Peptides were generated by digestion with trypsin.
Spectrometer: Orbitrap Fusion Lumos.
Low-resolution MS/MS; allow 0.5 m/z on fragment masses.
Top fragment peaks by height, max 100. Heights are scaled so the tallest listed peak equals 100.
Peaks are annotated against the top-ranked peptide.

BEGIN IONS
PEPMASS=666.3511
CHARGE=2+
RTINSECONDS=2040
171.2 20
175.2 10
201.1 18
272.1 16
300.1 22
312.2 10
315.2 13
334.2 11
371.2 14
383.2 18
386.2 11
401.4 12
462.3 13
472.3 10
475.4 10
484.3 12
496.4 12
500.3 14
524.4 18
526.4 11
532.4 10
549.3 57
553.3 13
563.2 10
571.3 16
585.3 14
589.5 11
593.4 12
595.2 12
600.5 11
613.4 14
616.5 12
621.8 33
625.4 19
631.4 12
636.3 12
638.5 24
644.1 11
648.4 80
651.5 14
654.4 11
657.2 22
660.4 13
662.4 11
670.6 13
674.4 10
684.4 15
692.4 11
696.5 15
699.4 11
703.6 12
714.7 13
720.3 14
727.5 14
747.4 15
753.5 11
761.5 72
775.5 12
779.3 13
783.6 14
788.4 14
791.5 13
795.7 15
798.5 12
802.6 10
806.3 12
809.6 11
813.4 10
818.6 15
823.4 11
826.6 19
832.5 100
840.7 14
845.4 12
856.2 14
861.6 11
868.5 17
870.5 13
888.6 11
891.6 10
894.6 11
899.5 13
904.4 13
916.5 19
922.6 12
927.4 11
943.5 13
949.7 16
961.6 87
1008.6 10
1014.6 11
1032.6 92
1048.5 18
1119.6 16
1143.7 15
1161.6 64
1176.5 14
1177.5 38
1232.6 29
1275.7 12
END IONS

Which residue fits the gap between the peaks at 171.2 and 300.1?
Spacing 128.9 -> glutamate (E), residue mass 129.0.

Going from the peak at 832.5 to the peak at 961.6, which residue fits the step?
The residue mass of glutamate (E) is 129.0, which matches the gap of 129.1.

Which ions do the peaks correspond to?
{"175.2": "y1", "462.3": "y3", "549.3": "y4", "648.4": "y5", "761.5": "y6", "832.5": "y7", "961.6": "y8", "1032.6": "y9", "1161.6": "y10", "1232.6": "y11", "171.2": "b2", "300.1": "b3", "371.2": "b4", "500.3": "b5", "571.3": "b6", "684.4": "b7", "870.5": "b9", "631.4": "y5-NH3", "943.5": "y8-H2O", "1014.6": "y9-H2O", "1143.7": "y10-H2O", "553.3": "b6-H2O", "272.1": "a3", "472.3": "a5"}

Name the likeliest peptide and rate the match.
VAEAEALVSWTR (firm, 99%)

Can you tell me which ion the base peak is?
m/z 832.5 is labelled y7, which refers to the last 7 residues (ALVSWTR), charge 1+.

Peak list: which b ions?
b2, b3, b4, b5, b6, b7 and b9.